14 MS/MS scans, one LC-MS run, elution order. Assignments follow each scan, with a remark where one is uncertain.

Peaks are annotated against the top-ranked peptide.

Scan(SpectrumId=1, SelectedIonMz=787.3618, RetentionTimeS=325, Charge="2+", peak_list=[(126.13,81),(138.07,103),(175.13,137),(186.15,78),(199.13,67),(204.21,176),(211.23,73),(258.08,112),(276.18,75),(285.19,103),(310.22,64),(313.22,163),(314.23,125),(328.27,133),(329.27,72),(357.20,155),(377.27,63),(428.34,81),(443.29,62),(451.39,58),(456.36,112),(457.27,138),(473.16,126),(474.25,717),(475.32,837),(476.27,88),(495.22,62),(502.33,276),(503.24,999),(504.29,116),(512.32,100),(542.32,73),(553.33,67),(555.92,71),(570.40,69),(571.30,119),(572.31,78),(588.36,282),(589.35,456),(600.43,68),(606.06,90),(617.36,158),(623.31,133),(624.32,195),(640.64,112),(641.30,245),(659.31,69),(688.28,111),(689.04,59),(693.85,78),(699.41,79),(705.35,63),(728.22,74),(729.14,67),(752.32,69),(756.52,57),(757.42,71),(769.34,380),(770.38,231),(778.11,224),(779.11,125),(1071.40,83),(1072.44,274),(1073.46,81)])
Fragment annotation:
mz,ion
175.13,y(1)
502.33,y(4)
617.36,y(5)
428.34,b(4)
757.42,b(7)
1072.44,b(10)
357.20,y(3)-NH3
728.22,y(6)-H2O
211.23,b(2)-NH3
1073.46,b(10) iso1
Possible identities:
- ARAEAQ(deam)EAEDQQAR: 45%
- ARAEAQEAEDQ(deam)QAR: 10%
- something else: 45%
The doubt is over which residue is modified.

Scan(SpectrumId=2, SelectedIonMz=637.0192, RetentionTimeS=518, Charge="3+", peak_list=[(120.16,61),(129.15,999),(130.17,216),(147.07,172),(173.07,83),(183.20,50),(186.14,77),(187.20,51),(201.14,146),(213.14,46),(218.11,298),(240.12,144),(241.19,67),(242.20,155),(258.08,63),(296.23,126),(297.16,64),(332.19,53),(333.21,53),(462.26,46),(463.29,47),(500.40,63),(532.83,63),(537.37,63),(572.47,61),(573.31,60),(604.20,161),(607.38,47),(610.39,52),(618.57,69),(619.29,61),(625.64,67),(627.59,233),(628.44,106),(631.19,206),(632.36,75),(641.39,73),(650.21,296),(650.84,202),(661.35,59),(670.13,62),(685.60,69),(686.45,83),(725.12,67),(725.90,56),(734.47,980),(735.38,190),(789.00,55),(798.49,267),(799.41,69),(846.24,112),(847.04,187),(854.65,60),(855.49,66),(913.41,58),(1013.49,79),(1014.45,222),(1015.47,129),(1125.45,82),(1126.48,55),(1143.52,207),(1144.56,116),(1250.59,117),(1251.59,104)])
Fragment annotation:
mz,ion
147.07,y(1)
218.11,y(2)
333.21,y(3)
462.26,y(4)
537.37,y(9)²⁺
650.21,y(11)²⁺
734.47,y(13)²⁺
798.49,y(14)²⁺
604.20,y(16)³⁺
201.14,b(2)
610.39,b(6)
789.00,b(14)²⁺
129.15,y(1)-H2O
641.39,y(11)-H2O²⁺
183.20,b(2)-H2O
296.23,b(3)-H2O
173.07,a(2)
846.24,b(15)²⁺ or y(15)-H2O²⁺
631.19,prec-H2O³⁺
Possible identities:
- VTIKPAPETEKRPQ(deam)DAK: 90%

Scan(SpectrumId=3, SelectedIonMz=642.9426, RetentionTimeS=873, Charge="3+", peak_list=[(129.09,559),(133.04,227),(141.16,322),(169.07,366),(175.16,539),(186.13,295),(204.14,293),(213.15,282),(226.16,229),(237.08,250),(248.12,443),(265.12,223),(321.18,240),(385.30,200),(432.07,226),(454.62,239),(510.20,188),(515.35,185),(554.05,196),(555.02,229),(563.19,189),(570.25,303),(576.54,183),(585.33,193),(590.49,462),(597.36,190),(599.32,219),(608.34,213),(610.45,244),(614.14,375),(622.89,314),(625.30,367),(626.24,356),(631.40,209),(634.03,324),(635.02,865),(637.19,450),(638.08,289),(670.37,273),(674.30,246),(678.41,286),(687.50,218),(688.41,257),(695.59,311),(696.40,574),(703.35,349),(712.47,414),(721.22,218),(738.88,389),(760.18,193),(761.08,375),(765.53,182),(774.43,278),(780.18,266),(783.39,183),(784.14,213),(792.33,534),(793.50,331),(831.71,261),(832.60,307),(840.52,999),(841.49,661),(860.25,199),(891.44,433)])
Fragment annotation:
mz,ion
175.16,y(1)
678.41,y(5)
792.33,y(6)
891.44,y(7)
631.40,y(10)²⁺
840.52,y(13)²⁺
614.14,y(14)³⁺
248.12,b(2)
454.62,b(7)²⁺
625.30,b(10)²⁺
774.43,y(6)-H2O
637.19,prec-H2O³⁺
793.50,y(6) iso1
Possible identities:
- SC(cam)C(cam)EEQNKVNC(cam)LQ(deam)TR: 90%

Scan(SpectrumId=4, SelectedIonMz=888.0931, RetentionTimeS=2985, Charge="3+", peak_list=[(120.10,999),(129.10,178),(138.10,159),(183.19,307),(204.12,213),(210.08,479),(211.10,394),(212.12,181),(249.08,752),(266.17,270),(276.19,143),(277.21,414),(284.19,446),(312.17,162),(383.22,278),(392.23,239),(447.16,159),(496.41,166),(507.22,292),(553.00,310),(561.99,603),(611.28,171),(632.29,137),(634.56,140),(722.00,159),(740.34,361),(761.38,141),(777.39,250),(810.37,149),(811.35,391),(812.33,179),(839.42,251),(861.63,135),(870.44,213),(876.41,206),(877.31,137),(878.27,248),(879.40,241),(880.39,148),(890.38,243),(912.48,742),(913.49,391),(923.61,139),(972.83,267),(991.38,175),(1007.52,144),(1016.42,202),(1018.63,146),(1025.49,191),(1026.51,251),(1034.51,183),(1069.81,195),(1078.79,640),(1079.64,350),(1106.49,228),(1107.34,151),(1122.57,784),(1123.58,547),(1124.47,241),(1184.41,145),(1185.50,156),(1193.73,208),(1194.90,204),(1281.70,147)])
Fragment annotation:
mz,ion
284.19,y(2)
383.22,y(3)
496.41,y(4)
611.28,y(5)
740.34,y(6)
811.35,y(7)
912.48,y(8)
1025.49,y(9)
1122.57,y(10)
561.99,y(10)²⁺
972.83,y(18)²⁺
1078.79,y(20)²⁺
1193.73,y(22)²⁺
277.21,b(2)
392.23,b(3)
507.22,b(4)
634.56,b(11)²⁺
129.10,y(1)-H2O
266.17,y(2)-H2O
1007.52,y(9)-H2O
249.08,a(2)
839.42,y(23)³⁺ or b(23)³⁺
1026.51,b(9) or b(19)²⁺
120.10,F immonium
812.33,y(7) iso1
913.49,y(8) iso1
1123.58,y(10) iso1
Possible identities:
- FQ(deam)DDPDGLHQLDGTPLTAEDIVHK: 95%

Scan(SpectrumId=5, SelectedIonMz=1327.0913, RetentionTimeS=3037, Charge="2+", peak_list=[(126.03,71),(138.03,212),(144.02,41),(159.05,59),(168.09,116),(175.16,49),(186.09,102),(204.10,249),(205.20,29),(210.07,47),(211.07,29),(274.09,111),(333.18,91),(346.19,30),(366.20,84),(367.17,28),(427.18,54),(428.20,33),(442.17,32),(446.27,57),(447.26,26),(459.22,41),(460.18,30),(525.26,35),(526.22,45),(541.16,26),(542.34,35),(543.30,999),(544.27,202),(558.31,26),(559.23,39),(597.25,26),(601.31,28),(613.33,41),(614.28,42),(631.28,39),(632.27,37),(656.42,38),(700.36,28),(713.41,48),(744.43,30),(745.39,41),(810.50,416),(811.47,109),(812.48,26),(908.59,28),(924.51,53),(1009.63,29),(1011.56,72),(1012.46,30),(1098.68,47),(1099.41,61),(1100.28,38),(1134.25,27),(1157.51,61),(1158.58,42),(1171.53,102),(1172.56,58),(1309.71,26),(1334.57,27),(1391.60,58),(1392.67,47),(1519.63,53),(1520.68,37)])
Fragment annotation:
mz,ion
175.16,y(1)
333.18,y(3)
446.27,y(4)
543.30,y(5)
656.42,y(6)
713.41,y(7)
810.50,y(8)
924.51,y(9)
1011.56,y(10)
1171.53,y(11)
1334.57,y(12)
1391.60,y(13)
1519.63,y(15)
274.09,b(2)
459.22,b(4)
631.28,b(6)
744.43,b(7)
525.26,y(5)-H2O
526.22,y(5)-NH3
442.17,b(4)-NH3
542.34,b(5)-H2O
613.33,b(6)-H2O
614.28,b(6)-NH3
544.27,y(5) iso1
811.47,y(8) iso1
1012.46,y(10) iso1
1172.56,y(11) iso1
1392.67,y(13) iso1
1520.68,y(15) iso1
Possible identities:
- WSGQTAIC(cam)DN(deam)GAGYC(cam)SNPGIPIGTR: 40%
- something else: 60%

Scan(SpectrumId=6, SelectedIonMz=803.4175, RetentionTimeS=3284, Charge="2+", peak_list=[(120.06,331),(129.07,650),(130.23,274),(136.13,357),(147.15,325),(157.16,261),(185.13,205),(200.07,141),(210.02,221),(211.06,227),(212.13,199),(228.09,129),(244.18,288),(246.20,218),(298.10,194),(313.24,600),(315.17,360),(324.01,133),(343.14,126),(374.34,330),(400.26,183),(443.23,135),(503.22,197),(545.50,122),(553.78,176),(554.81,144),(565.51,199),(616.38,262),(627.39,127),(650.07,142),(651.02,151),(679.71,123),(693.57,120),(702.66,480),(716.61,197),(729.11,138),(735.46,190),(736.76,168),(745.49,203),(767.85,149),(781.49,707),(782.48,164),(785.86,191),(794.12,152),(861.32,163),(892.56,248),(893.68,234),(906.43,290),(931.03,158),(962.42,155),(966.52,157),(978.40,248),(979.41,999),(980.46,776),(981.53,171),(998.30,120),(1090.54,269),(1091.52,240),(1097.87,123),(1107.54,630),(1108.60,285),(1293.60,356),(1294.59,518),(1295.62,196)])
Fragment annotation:
mz,ion
147.15,y(1)
374.34,y(4)
503.22,y(5)
616.38,y(6)
745.49,y(7)
892.56,y(8)
979.41,y(9)
1107.54,y(10)
1293.60,y(11)
185.13,b(2)
313.24,b(3)
627.39,b(5)
861.32,b(7)
129.07,y(1)-H2O
1090.54,y(10)-NH3
157.16,a(2)
962.42,y(9)-NH3 or a(8)
120.06,F immonium
980.46,y(9) iso1
1108.60,y(10) iso1
Possible identities:
- IAQWQSFQ(deam)LEGGLK: 99%

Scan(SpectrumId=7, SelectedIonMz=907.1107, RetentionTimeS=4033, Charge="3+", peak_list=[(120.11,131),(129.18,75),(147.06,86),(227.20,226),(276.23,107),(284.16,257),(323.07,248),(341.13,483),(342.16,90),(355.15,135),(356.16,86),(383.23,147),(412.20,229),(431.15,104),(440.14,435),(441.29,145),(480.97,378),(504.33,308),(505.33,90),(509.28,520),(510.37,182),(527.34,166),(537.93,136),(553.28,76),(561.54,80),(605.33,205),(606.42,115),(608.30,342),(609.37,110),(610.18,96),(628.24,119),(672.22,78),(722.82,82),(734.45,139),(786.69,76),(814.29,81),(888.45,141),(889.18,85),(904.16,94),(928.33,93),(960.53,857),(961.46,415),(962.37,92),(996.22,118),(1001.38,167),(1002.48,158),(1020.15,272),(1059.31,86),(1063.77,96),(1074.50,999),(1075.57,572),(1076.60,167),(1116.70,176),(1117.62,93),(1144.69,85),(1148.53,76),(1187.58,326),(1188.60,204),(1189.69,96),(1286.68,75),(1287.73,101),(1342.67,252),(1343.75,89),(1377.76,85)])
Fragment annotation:
mz,ion
147.06,y(1)
605.33,y(5)
734.45,y(6)
960.53,y(8)
480.97,y(8)²⁺
1116.70,y(10)
1342.67,y(12)
672.22,y(12)²⁺
722.82,y(13)²⁺
786.69,y(14)²⁺
412.20,b(5)
628.24,b(7)
888.45,b(9)
1001.38,b(10)
1148.53,b(11)
1377.76,b(13)
120.11,F immonium
961.46,y(8) iso1
1117.62,y(10) iso1
1343.75,y(12) iso1
Possible identities:
- GAGPESEPYIFQTPEGVPEQ(deam)PTFLK: 85%
- something else: 15%

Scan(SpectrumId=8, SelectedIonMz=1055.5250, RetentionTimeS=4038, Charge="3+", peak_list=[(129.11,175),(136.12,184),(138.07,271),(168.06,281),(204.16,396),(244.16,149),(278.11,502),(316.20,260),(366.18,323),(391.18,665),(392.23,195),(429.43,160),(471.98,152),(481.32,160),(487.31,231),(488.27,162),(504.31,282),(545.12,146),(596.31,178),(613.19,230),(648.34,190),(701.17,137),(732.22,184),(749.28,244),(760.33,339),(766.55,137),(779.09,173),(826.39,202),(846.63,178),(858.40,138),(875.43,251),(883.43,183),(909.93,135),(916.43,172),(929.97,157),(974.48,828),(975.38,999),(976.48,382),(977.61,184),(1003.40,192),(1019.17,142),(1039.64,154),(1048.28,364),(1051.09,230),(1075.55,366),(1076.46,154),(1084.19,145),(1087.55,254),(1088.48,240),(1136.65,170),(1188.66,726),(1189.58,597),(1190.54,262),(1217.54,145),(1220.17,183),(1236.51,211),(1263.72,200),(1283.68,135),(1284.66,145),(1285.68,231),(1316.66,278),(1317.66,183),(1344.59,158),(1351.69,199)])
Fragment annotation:
mz,ion
244.16,y(2)
488.27,y(4)
648.34,y(5)
749.28,y(6)
974.48,y(8)
1087.55,y(9)
1188.66,y(10)
1316.66,y(11)
1217.54,y(21)²⁺
278.11,b(2)
391.18,b(3)
504.31,b(4)
858.40,b(7)
1263.72,b(10)
846.63,b(14)²⁺
875.43,b(15)²⁺
129.11,y(1)-H2O
487.31,b(4)-NH3
136.12,Y immonium
392.23,b(3) iso1
1189.58,y(10) iso1
1317.66,y(11) iso1
Possible identities:
- YNILPEKEEFPFALGVQTLPQTC(cam)DEPK picked at isotope +1: 75%
- YNILPEKEEFPFALGVQ(deam)TLPQTC(cam)DEPK: 5%
- YNILPEKEEFPFALGVQTLPQ(deam)TC(cam)DEPK: 5%
- something else: 15%

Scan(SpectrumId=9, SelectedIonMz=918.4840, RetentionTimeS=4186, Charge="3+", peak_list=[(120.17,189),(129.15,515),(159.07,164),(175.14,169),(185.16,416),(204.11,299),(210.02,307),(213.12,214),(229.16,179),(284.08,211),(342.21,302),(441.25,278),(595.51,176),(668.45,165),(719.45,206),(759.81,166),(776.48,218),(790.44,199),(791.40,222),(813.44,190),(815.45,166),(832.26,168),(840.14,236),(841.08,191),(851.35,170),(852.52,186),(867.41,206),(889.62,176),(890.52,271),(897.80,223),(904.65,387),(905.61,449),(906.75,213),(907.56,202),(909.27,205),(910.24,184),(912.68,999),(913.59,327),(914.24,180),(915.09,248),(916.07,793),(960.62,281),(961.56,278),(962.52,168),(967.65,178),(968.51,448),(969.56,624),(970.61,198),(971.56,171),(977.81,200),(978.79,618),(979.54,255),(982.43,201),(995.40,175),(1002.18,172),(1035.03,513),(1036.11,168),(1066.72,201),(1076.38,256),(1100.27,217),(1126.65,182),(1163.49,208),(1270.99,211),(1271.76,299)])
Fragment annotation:
mz,ion
204.11,y(2)
790.44,y(7)
889.62,y(8)
595.51,y(10)²⁺
213.12,b(2)
852.52,b(8)
967.65,b(9)
840.14,b(15)²⁺
982.43,b(17)²⁺
129.15,y(1)-H2O
185.16,a(2)
912.68,prec-H2O³⁺
159.07,W immonium
Possible identities:
- VLTGN(deam)PRLDLQEINNWVQAQMKGK: 25%
- VLTGNPRLDLQEIN(deam)NWVQAQMKGK: 5%
- VLTGNPR(cit)LDLQEINNWVQAQMKGK: 5%
- VLTGNPRLDLQEINNWVQ(deam)AQMKGK: 5%
- something else: 60%
The doubt is over which residue is modified.

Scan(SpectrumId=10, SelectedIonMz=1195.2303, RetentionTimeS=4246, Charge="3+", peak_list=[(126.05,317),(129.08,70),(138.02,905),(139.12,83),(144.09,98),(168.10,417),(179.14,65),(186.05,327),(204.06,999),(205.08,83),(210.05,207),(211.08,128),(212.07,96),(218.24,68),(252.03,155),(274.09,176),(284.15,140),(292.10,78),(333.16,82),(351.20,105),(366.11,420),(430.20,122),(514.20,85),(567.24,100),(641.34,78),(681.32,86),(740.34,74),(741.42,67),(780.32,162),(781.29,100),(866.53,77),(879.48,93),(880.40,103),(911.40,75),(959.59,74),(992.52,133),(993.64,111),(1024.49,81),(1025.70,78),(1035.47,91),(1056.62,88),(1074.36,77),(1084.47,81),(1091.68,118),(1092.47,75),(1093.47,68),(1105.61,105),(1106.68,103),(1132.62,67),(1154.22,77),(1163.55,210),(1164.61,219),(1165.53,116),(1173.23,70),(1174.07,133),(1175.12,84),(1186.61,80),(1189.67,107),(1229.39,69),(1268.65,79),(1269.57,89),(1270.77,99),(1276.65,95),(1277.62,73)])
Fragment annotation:
mz,ion
1105.61,y(19)²⁺
1154.22,y(20)²⁺
252.03,b(2)
351.20,b(3)
514.20,b(4)
911.40,b(8)
1276.65,b(11)
129.08,y(1)-H2O
333.16,b(3)-H2O
1174.07,b(21)-H2O²⁺
780.32,b(7)-H2O or b(14)²⁺
1277.62,b(11) iso1
Possible identities:
- HNVYINGITYTPVSSTNEKDMYSFLEDM(ox)GLK picked at isotope +1: 40%
- HNVYINGITYTPVSSTN(deam)EKDM(ox)YSFLEDMGLK: 10%
- something else: 50%

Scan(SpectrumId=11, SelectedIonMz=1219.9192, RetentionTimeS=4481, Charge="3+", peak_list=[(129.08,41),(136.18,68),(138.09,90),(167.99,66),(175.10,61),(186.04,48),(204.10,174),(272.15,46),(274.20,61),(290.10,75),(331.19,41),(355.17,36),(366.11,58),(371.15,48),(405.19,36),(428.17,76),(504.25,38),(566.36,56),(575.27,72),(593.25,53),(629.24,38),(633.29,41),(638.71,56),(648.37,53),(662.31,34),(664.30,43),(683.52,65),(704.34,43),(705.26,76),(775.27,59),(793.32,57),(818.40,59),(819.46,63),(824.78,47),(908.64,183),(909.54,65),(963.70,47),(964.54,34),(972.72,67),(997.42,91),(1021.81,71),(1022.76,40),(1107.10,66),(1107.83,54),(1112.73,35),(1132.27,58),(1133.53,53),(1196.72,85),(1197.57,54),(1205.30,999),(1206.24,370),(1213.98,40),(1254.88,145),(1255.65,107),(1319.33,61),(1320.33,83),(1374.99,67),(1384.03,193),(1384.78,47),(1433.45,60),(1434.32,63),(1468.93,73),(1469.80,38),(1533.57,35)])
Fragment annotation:
mz,ion
175.10,y(1)
331.19,y(2)
997.42,y(7)
1112.73,y(8)
908.64,y(15)²⁺
972.72,y(16)²⁺
1107.10,y(19)²⁺
1205.30,y(21)²⁺
1254.88,y(22)²⁺
1319.33,y(23)²⁺
1384.03,y(24)²⁺
1433.45,y(25)²⁺
1468.93,y(26)²⁺
1533.57,y(27)²⁺
290.10,b(2)
593.25,b(5)
793.32,b(7)
272.15,b(2)-H2O
371.15,b(3)-H2O
428.17,b(4)-H2O
575.27,b(5)-H2O
704.34,b(6)-H2O
775.27,b(7)-H2O
1133.53,b(10)-NH3
136.18,Y immonium
Possible identities:
- EC(cam)VGFEAVQ(deam)EVPVGLVQPASATLYDYYNPERR: 60%
- EC(cam)VGFEAVQEVPVGLVQ(deam)PASATLYDYYNPERR: 15%
- EC(cam)VGFEAVQEVPVGLVQPASATLYDYYN(deam)PERR: 5%
- something else: 20%
The doubt is over which residue is modified.

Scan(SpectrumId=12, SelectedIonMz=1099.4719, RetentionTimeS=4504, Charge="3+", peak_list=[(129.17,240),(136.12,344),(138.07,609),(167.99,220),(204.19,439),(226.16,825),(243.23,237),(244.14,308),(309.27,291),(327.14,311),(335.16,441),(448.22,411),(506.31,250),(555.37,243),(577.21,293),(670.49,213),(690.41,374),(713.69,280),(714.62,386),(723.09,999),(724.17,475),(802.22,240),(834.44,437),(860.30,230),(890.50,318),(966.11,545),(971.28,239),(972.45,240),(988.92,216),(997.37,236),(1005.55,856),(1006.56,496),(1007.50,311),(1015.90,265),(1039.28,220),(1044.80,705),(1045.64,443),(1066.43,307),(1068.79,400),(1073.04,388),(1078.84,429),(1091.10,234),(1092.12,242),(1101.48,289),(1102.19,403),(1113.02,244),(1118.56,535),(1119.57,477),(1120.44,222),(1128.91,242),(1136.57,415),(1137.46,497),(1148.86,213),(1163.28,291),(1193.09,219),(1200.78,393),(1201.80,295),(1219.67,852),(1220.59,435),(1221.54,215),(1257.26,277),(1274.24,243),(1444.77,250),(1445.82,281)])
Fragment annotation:
mz,ion
335.16,y(3)
167.99,y(3)²⁺
448.22,y(4)
577.21,y(5)
690.41,y(6)
890.50,y(8)
1005.55,y(9)
1118.56,y(10)
1219.67,y(11)
1444.77,y(13)
723.09,y(13)²⁺
309.27,b(6)²⁺
860.30,b(9)
1039.28,b(19)²⁺
129.17,y(1)-H2O
971.28,b(10)-H2O
1137.46,b(21)-H2O²⁺
1006.56,y(9) iso1
1119.57,y(10) iso1
1220.59,y(11) iso1
1445.82,y(13) iso1
Possible identities:
- AEGTEEGGEEEDDEEMDPQTIDSLIELSTK: 90%

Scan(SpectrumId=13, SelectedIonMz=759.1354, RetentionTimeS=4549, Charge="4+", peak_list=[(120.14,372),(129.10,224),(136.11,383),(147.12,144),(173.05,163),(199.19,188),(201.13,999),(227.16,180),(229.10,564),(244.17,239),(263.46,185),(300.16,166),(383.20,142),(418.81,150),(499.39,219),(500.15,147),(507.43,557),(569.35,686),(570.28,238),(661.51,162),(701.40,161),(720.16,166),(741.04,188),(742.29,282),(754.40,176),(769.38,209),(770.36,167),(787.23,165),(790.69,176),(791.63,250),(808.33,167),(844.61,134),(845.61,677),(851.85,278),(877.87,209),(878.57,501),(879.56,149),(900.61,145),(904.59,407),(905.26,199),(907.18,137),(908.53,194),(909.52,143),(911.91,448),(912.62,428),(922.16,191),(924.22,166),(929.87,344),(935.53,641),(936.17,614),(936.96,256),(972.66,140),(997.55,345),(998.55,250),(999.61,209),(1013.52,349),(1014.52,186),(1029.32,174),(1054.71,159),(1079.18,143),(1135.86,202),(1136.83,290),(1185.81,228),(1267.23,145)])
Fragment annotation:
mz,ion
147.12,y(1)
661.51,y(7)
808.33,y(8)
908.53,y(17)²⁺
972.66,y(18)²⁺
1029.32,y(19)²⁺
1185.81,y(22)²⁺
1267.23,y(23)²⁺
878.57,y(24)³⁺
911.91,y(25)³⁺
935.53,y(26)³⁺
229.10,b(2)
300.16,b(3)
129.10,y(1)-H2O
383.20,b(4)-H2O
201.13,a(2)
754.40,prec-H2O⁴⁺
120.14,F immonium
136.11,Y immonium
Possible identities:
- DLATVYVDVLKDSGRDYVSQFEGSALGK picked at isotope +1: 85%
- something else: 15%

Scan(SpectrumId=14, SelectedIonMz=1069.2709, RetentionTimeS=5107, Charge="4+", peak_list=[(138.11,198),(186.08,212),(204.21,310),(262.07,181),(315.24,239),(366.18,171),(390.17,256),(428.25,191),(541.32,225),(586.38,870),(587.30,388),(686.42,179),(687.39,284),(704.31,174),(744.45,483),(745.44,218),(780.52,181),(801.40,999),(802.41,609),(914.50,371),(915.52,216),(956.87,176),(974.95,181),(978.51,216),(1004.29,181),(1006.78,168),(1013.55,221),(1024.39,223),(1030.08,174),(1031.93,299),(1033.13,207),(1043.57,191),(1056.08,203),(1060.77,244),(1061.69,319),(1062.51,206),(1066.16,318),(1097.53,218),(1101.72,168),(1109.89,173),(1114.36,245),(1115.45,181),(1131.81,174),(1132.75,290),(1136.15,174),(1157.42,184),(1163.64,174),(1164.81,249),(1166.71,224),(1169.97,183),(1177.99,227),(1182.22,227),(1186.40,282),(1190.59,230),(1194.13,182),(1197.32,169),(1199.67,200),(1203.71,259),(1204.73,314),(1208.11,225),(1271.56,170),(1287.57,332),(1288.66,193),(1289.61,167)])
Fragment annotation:
mz,ion
262.07,y(2)
390.17,y(3)
586.38,y(5)
687.39,y(6)
744.45,y(7)
801.40,y(8)
914.50,y(9)
1043.57,y(10)
1287.57,y(12)
1114.36,y(22)²⁺
1163.64,y(23)²⁺
315.24,b(3)
428.25,b(4)
541.32,b(5)
704.31,b(6)
587.30,y(5) iso1
745.44,y(7) iso1
802.41,y(8) iso1
915.52,y(9) iso1
1288.66,y(12) iso1
Possible identities:
- Q(deam)GQIIYNWQGAQSTQDEVAASAILTAQLDEELGGTPVQSR: 45%
- QGQ(deam)IIYNWQGAQSTQDEVAASAILTAQLDEELGGTPVQSR: 40%
The doubt is over which residue is modified.

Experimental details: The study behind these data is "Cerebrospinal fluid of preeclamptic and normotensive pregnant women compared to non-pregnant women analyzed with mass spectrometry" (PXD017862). Sample organism: Homo sapiens. CSF (1 mL) taken before anesthetic administration, centrifuged within one hour, stored at -80 °C; label-free LC-MS/MS on an Orbitrap Fusion Lumos. Protein digestion was performed with trypsin. Acquisition: HCD on Orbitrap Fusion Lumos. Fragment tolerance: 0.5 m/z.